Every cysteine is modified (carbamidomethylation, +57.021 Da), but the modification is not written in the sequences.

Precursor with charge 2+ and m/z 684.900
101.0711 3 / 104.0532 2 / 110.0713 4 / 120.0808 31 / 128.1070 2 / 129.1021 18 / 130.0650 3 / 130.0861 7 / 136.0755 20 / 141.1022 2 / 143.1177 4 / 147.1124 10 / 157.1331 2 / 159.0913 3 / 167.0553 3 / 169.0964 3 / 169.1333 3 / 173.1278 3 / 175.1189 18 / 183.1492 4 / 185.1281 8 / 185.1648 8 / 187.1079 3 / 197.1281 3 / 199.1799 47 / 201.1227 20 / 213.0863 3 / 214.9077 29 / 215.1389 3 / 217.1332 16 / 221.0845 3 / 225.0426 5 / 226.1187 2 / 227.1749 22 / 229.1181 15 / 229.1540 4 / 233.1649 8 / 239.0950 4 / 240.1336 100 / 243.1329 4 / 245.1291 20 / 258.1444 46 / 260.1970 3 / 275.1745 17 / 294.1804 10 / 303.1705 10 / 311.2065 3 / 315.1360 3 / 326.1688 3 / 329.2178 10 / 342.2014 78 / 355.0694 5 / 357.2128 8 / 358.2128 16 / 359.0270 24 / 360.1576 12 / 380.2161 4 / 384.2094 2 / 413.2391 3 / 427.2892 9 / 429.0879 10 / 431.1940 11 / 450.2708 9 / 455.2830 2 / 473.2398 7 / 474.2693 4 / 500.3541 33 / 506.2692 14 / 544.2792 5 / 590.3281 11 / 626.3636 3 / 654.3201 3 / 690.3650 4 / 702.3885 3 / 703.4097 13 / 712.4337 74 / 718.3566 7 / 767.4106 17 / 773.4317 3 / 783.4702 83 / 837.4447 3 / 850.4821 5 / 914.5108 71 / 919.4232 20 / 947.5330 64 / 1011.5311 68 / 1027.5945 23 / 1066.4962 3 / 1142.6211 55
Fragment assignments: 175.12 = y1 | 500.35 = y4 | 712.43 = y6 | 783.47 = y7 | 914.51 = y8 | 1027.59 = y9 | 1142.62 = y10 | 227.17 = b2 | 342.20 = b3 | 455.28 = b4 | 199.18 = a2 | 427.29 = a4 | 326.17 = int(PDI) | 360.16 = int(DLM) | 431.19 = int(DLMA) | 473.24 = int(LDLM) | 104.05 = imm M
Assignment: LLDLMAPDIIVR (confidence 99%)
PTMs: none
Chemical formula: C62H109N15O17S
Explained intensity: 40%
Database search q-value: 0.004
Measured neutral mass: 1367.785 Da
Residues the ladder does not order: P7-D8, I9-V11

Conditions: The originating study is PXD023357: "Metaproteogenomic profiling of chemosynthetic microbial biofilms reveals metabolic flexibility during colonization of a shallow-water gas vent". The proteins were cleaved with trypsin.